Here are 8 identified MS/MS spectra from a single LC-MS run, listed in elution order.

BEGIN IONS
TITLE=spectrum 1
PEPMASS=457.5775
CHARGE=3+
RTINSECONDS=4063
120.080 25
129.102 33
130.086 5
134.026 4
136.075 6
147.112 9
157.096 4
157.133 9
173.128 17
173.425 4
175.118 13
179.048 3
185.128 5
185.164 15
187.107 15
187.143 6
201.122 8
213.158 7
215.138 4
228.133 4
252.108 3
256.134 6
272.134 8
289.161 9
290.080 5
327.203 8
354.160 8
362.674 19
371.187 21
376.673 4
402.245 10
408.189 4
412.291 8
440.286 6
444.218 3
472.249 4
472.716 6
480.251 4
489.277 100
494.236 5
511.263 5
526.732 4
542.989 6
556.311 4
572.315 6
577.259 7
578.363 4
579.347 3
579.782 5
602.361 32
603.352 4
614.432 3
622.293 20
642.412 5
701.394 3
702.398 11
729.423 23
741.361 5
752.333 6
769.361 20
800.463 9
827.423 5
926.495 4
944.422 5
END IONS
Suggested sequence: LEHNQFISINR - high, 99%
Chemical formula: C60H95N19O18 | Calculated mass: 1369.7102 Da | Precursor neutral mass: 1369.711 Da
Peak labels:
| m/z | ion |
|---|---|
| 175.12 | y1 +R |
| 289.16 | y2 +N |
| 402.25 | y3 +I |
| 489.28 | y4 +S |
| 602.36 | y5 +I |
| 494.24 | b4 |
| 622.29 | b5 +Q |
| 769.36 | b6 +F |
| 272.13 | y2-NH3 |
| 472.25 | y4-NH3 |
| 752.33 | b6-NH3 |
| 376.67 | b6-NH3^2+ |
| 215.14 | a2 |
| 741.36 | a6 |
| 173.13 | internal-IS-CO |
| 201.12 | internal-IS |
| 228.13 | internal-IN |
| 252.11 | internal-HN |
| 120.08 | imm. F |

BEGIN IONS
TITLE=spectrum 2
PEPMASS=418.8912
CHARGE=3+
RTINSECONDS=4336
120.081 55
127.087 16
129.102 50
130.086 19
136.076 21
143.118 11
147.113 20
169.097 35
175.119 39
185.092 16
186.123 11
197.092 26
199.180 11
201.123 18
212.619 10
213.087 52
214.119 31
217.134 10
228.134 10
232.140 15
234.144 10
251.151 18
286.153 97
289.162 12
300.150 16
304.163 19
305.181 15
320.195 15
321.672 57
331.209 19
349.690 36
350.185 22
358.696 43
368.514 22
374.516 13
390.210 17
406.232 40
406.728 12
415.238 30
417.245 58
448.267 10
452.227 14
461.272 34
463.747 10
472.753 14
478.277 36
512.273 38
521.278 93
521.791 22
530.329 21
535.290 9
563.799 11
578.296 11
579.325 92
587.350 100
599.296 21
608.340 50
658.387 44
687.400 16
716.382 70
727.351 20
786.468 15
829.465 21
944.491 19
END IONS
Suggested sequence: VNPDIHTFVGR - high, 99%
Chemical formula: C56H87N17O16 | Calculated mass: 1253.6517 Da | Precursor neutral mass: 1253.652 Da
Peak labels:
| m/z | ion |
|---|---|
| 175.12 | y1 +R |
| 232.14 | y2 +G |
| 331.21 | y3 +V |
| 478.28 | y4 +F |
| 579.33 | y5 +T |
| 716.38 | y6 +H |
| 358.70 | y6^2+ |
| 829.47 | y7 +I |
| 415.24 | y7^2+ |
| 944.49 | y8 +D |
| 472.75 | y8^2+ |
| 521.28 | y9^2+ +P |
| 578.30 | y10^2+ +N |
| 214.12 | b2 +VN |
| 349.69 | y6-H2O^2+ |
| 350.19 | y6-NH3^2+ |
| 406.23 | y7-H2O^2+ |
| 406.73 | y7-NH3^2+ |
| 463.75 | y8-H2O^2+ |
| 197.09 | b2-NH3 |
| 186.12 | a2 |
| 185.09 | internal-PD-CO |
| 213.09 | internal-PD |
| 251.15 | internal-IH |
| 120.08 | imm. F |

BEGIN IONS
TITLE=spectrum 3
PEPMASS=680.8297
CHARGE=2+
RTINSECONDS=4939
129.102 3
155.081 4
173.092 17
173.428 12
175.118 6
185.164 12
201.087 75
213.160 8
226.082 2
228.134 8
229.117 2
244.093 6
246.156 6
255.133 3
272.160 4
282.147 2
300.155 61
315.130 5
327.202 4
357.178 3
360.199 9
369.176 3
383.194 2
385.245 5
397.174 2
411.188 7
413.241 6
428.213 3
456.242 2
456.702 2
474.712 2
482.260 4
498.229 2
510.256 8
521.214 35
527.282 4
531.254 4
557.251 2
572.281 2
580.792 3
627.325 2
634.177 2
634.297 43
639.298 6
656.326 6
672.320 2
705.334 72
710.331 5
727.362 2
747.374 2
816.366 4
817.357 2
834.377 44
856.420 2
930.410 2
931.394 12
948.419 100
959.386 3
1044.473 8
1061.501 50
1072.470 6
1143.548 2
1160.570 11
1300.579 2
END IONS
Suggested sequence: AEVLNEALC[+58.0055]NAR - fairly high, 90%
Precursor neutral mass: 1359.645 Da
Peak labels:
| m/z | ion |
|---|---|
| 175.12 | y1 +R |
| 246.16 | y2 +A |
| 360.20 | y3 +N |
| 521.21 | y4 +C[+58.0055] |
| 634.30 | y5 +L |
| 705.33 | y6 +A |
| 834.38 | y7 +E |
| 948.42 | y8 +N |
| 474.71 | y8^2+ |
| 1061.50 | y9 +L |
| 531.25 | y9^2+ |
| 1160.57 | y10 +V |
| 580.79 | y10^2+ |
| 201.09 | b2 +AE |
| 300.16 | b3 +V |
| 413.24 | b4 +L |
| 527.28 | b5 +N |
| 656.33 | b6 +E |
| 727.36 | b7 +A |
| 816.37 | y7-H2O |
| 817.36 | y7-NH3 |
| 930.41 | y8-H2O |
| 931.39 | y8-NH3 |
| 1044.47 | y9-NH3 |
| 1143.55 | y10-NH3 |
| 572.28 | y10-NH3^2+ |
| 282.15 | b3-H2O |
| 510.26 | b5-NH3 |
| 639.30 | b6-NH3 |
| 710.33 | b7-NH3 |
| 173.09 | a2 |
| 272.16 | a3 |
| 385.25 | a4 |
| 672.32 | precursor-NH3^2+ |
| 185.16 | internal-VL-CO |
| 213.16 | internal-VL |
| 226.08 | internal-NE-H2O |
| 228.13 | internal-LN |
| 229.12 | internal-EV |
| 244.09 | internal-NE |
| 315.13 | internal-NEA |
| 327.20 | internal-VLN |
| 357.18 | internal-LNE |
| 428.21 | internal-LNEA |
| 456.24 | internal-EVLN |

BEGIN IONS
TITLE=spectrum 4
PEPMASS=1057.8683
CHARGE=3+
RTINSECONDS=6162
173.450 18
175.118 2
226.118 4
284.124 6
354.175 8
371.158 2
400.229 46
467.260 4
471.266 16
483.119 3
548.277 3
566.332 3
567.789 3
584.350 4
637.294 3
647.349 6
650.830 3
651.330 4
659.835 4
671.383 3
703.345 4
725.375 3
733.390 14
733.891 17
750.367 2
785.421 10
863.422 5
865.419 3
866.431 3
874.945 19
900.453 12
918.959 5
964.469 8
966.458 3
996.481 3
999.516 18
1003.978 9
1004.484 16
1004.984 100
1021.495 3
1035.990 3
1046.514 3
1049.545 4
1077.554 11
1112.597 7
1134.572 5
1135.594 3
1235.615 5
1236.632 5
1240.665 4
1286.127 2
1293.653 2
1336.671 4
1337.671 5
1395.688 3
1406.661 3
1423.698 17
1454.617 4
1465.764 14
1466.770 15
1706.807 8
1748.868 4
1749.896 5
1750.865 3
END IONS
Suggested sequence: RVEYVSETLGTTSPGEPQQIVDNSLAPGAR - high, 99%
Chemical formula: C135H219N39O49 | Calculated mass: 3170.5844 Da | Source protein: VanW-like protein (CLOSTASPAR_06752, C0DBU5) | Protein's organism: [Clostridium] asparagiforme | Precursor neutral mass: 3170.583 Da
Peak labels:
| m/z | ion |
|---|---|
| 175.12 | y1 +R |
| 400.23 | y4 +PGA |
| 471.27 | y5 +A |
| 584.35 | y6 +L |
| 671.38 | y7 +S |
| 785.42 | y8 +N |
| 900.45 | y9 +D |
| 999.52 | y10 +V |
| 1112.60 | y11 +I |
| 1240.67 | y12 +Q |
| 1465.76 | y14 +PQ |
| 733.39 | y14^2+ |
| 1748.87 | y17 +PGE |
| 874.95 | y17^2+ |
| 548.28 | b4 |
| 647.35 | b5 +V |
| 863.42 | b7 +SE |
| 964.47 | b8 +T |
| 1077.55 | b9 +L |
| 1134.57 | b10 +G |
| 567.79 | b10^2+ |
| 1235.62 | b11 +T |
| 1336.67 | b12 +T |
| 1423.70 | b13 +S |
| 1706.81 | b16 +PGE |
| 966.46 | b18^2+ +PQ |
| 866.43 | y17-NH3^2+ |
| 659.84 | b12-H2O^2+ |
| 1406.66 | b13-NH3 |
| 703.35 | b13-H2O^2+ |
| 1021.50 | b19-H2O^2+ |
| 226.12 | internal-PQ |
| 284.12 | internal-PGE |
| 354.18 | internal-PQQ |
| 467.26 | internal-PQQI |
| 637.29 | internal-PGEPQQ |
| 733.89 | y14^2+ isotope |
| 1337.67 | b12 isotope |
| 1466.77 | y14 isotope |

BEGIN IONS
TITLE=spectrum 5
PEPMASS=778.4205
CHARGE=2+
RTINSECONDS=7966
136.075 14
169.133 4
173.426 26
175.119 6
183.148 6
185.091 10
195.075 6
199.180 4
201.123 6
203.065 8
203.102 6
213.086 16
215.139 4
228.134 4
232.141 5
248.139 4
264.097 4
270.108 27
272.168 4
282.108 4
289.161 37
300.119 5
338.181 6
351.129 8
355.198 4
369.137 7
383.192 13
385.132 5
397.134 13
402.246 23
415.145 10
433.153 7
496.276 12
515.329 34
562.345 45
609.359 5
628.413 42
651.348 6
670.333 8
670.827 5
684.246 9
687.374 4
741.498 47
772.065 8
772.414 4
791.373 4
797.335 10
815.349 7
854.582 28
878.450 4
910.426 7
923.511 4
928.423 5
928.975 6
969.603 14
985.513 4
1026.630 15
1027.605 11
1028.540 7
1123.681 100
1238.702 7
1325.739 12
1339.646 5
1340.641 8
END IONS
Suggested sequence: ETSDPGDIIILLGGR - high, 99%
Chemical formula: C67H114N18O24 | Calculated mass: 1554.8253 Da | Source protein: Phosphoribosylformylglycinamidine synthase (WMQ36_18890, A0ABV1DB76) | Protein's organism: Enterocloster hominis | Precursor neutral mass: 1554.826 Da
Peak labels:
| m/z | ion |
|---|---|
| 175.12 | y1 +R |
| 232.14 | y2 +G |
| 289.16 | y3 +G |
| 402.25 | y4 +L |
| 515.33 | y5 +L |
| 628.41 | y6 +I |
| 741.50 | y7 +I |
| 854.58 | y8 +I |
| 969.60 | y9 +D |
| 1026.63 | y10 +G |
| 1123.68 | y11 +P |
| 562.35 | y11^2+ |
| 1238.70 | y12 +D |
| 1325.74 | y13 +S |
| 433.15 | b4 |
| 815.35 | b8 |
| 928.42 | b9 +I |
| 213.09 | b2-H2O |
| 300.12 | b3-H2O |
| 415.15 | b4-H2O |
| 684.25 | b7-H2O |
| 797.34 | b8-H2O |
| 203.10 | a2 |
| 203.07 | internal-SD |
| 228.13 | internal-LGG |
| 270.11 | internal-DPG |
| 383.19 | internal-PGDI |
| 385.13 | internal-DPGD |
| 496.28 | internal-PGDII |
| 609.36 | internal-PGDIII |

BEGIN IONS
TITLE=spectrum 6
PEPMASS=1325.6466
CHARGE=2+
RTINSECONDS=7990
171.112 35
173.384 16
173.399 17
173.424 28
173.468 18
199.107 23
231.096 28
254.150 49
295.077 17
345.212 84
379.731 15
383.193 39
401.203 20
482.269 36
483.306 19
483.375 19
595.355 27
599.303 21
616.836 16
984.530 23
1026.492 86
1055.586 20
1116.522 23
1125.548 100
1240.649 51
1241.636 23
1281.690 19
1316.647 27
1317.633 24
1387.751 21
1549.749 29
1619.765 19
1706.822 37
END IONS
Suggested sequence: GITEPTPTFSAC[+58.0055]FGQAFLELHPTK - fairly high, 90%
Precursor neutral mass: 2649.279 Da
Peak labels:
| m/z | ion |
|---|---|
| 345.21 | y3 +PTK |
| 482.27 | y4 +H |
| 595.36 | y5 +L |
| 1055.59 | y9 |
| 1240.65 | y11 +GQ |
| 1387.75 | y12 +F |
| 1619.77 | y14 +AC[+58.0055] |
| 1706.82 | y15 +S |
| 1026.49 | y18^2+ +PTF |
| 1125.55 | y20^2+ +PT |
| 171.11 | b2 +GI |
| 401.20 | b4 +TE |
| 599.30 | b6 +PT |
| 1116.52 | y20-H2O^2+ |
| 254.15 | b3-H2O |
| 383.19 | b4-H2O |
| 1316.65 | precursor-H2O^2+ |
| 199.11 | internal-PT |
| 231.10 | internal-TE |

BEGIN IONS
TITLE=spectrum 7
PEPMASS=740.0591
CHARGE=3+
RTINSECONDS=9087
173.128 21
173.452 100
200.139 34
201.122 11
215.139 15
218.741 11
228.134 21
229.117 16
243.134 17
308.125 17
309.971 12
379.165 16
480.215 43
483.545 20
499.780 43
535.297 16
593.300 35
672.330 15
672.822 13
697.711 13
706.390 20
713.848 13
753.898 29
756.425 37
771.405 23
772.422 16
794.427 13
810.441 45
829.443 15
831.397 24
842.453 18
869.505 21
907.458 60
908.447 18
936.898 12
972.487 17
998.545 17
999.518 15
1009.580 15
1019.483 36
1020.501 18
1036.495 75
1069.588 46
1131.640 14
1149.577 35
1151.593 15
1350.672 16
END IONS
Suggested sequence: NIAKDTLIEAIENSLLTAC[+58.0055]K - fairly high, 90%
Precursor neutral mass: 2217.155 Da
Peak labels:
| m/z | ion |
|---|---|
| 308.13 | y2 +C[+58.0055]K |
| 379.17 | y3 +A |
| 480.22 | y4 +T |
| 593.30 | y5 +L |
| 706.39 | y6 +L |
| 907.46 | y8 +NS |
| 1036.50 | y9 +E |
| 1149.58 | y10 +I |
| 228.13 | b2 +NI |
| 756.43 | b7 |
| 869.51 | b8 +I |
| 998.55 | b9 +E |
| 499.78 | b9^2+ |
| 1069.59 | b10 +A |
| 535.30 | b10^2+ |
| 1019.48 | y9-NH3 |
| 200.14 | a2 |
| 173.13 | internal-SL-CO |
| 201.12 | internal-SL |
| 215.14 | internal-TL |
| 243.13 | internal-IE |

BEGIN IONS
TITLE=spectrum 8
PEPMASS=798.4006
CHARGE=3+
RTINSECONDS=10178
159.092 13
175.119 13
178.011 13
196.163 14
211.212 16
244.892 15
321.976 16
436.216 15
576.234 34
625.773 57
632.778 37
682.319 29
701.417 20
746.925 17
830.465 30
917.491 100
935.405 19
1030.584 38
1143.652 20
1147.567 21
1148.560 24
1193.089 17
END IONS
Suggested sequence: VPDDEEHLWEILSEALVEAAK - fairly high, 90%
Chemical formula: C107H165N25O37 | Calculated mass: 2392.1798 Da | Source protein: TIGR00255 family protein (CLOSTASPAR_02823, C0D0N6) | Protein's organism: [Clostridium] asparagiforme | Precursor neutral mass: 2392.180 Da
Peak labels:
| m/z | ion |
|---|---|
| 701.42 | y7 |
| 830.47 | y8 +E |
| 917.49 | y9 +S |
| 1030.58 | y10 +L |
| 1143.65 | y11 +I |
| 1147.57 | y20^2+ |
| 935.41 | b8 |
| 625.77 | b10^2+ +WE |
| 682.32 | b11^2+ +I |
| 159.09 | imm. W |

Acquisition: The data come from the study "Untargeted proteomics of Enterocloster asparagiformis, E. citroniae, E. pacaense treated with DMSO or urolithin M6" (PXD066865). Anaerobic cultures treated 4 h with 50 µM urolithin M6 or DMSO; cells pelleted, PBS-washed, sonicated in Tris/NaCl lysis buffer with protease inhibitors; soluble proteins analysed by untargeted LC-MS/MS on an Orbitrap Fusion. The sample: material: cell lysate; treatment: vehicle (DMSO); time: 4 h. Protein digestion was performed with trypsin. The measurements were made on Orbitrap Fusion.